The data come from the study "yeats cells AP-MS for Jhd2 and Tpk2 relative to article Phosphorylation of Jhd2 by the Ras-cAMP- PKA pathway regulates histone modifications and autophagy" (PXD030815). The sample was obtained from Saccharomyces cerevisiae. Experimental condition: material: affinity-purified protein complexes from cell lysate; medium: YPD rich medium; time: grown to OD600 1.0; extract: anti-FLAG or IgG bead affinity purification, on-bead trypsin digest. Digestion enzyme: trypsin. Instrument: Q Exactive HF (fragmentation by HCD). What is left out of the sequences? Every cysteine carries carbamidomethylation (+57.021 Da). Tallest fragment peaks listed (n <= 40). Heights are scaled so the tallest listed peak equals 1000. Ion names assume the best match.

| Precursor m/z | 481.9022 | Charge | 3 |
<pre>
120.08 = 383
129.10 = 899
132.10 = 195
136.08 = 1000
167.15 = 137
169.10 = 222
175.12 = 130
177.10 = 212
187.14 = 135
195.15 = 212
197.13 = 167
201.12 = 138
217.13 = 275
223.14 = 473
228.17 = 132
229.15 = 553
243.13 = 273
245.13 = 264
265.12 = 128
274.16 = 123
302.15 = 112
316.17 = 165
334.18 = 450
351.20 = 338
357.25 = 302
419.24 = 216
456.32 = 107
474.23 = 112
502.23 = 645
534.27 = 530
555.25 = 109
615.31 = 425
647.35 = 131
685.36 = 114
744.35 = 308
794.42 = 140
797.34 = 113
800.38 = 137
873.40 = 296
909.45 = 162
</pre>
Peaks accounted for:
- imm(F), 120.08
- imm(Y), 136.08
- y1, 175.12
- a2, 265.12
- y3, 419.24
- y4, 534.27
- y5, 647.35
- y6, 794.42
- b6, 797.34
- y7, 909.45
Proposed peptide: YENKDFIDLMR
Confidence in the match: 99%
Other candidates: nothing close
Elemental formula: C64H98N16O20S | Monoisotopic mass: 1442.6864 Da | Precursor error: -1.1 ppm | Matched intensity: 27% | Backbone bonds with an ion: 6 of 10 | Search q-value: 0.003 | From protein: Citrate synthase, mitochondrial (CIT1, P00890) | Taxon: Saccharomyces cerevisiae | Specificity: one end was not made by the enzyme | Order not fixed by the main ion series: Y1-K4, L9-M10